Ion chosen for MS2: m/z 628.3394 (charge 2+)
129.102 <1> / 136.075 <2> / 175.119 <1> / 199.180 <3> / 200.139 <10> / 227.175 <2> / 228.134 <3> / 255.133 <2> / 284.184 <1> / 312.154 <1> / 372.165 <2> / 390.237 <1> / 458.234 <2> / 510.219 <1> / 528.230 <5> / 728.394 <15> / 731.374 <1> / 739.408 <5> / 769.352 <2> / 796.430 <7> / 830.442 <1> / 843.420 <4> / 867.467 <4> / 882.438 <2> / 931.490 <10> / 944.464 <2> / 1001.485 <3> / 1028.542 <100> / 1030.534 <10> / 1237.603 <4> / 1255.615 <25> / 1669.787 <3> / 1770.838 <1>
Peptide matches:
  NIPPSDMIQIK (confidence 0.60)
Precursor neutral mass: 1254.664 Da
Assigned peaks:
mz,ion
129.10,y1-H2O
200.14,a2
228.13,b2
931.49,y8
1028.54,y9

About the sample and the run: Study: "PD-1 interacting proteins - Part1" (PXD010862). Taxon: Mus musculus. Sample details: material: CD4+ effector T cells; extract: Strep-Tactin affinity purification of PD-1 complexes. The digest was prepared with trypsin. The instrument in this experiment was Orbitrap Fusion Lumos. Fragment m/z values are singly charged equivalents where a charge could be assigned, and as recorded otherwise.